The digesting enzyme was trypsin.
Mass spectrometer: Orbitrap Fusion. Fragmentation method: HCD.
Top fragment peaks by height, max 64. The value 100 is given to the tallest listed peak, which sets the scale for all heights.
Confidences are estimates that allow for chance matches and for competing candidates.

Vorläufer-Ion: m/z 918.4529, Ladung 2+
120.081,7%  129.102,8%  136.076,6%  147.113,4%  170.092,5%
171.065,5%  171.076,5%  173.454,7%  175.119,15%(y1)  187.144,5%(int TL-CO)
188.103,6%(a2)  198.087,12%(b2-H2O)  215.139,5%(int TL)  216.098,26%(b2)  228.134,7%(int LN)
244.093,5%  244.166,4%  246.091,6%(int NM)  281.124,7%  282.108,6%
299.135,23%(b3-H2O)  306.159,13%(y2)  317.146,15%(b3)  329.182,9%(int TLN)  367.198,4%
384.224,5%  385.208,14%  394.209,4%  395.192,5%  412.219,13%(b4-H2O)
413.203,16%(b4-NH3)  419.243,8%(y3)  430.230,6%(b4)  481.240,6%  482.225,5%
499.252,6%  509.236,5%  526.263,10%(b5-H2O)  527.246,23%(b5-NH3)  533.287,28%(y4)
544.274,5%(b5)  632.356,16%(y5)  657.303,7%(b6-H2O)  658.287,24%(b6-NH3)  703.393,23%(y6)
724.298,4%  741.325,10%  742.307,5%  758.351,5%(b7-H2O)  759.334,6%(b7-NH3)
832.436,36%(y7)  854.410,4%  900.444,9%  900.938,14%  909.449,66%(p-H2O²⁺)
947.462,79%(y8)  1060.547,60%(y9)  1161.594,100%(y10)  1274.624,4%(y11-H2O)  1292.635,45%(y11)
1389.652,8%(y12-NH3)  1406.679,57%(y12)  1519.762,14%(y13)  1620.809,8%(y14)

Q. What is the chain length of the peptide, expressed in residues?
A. Residue count: 16.

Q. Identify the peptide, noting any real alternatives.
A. QSTLNMTIDEAVNIMR (confidence 99%)

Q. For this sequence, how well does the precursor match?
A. Error -0.3 ppm vs. calculated m/z 918.4531.

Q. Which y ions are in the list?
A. y1, y2, y3, y4, y5, y6, y7, y8, y9, y10, y11, y12, y13 and y14.